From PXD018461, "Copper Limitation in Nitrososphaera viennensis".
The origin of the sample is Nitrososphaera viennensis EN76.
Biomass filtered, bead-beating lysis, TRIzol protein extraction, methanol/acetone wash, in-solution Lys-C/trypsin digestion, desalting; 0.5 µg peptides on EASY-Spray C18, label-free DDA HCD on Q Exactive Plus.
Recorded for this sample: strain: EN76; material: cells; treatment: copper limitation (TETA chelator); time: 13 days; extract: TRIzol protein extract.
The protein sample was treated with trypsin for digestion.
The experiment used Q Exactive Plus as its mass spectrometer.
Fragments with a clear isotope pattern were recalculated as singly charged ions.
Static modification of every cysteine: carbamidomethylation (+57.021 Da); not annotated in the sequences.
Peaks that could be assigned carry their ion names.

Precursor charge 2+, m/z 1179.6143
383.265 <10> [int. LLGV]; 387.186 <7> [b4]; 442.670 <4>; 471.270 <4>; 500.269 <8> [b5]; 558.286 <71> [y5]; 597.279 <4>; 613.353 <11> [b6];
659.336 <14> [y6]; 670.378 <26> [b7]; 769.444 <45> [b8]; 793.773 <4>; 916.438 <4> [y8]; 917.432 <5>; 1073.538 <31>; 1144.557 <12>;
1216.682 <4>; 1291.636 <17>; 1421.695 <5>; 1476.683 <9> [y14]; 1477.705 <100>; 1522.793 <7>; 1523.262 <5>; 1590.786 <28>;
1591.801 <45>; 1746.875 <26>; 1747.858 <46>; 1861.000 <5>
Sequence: AVTDLLGVLGEFAGVQETPENAK (confidence 90%)
Monoisotopic mass: 2357.2115 Da
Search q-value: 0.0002
From protein: Lysine--tRNA ligase (lysS, A0A060HGF0)
Location: 469-491
Neutral mass: 2357.214 Da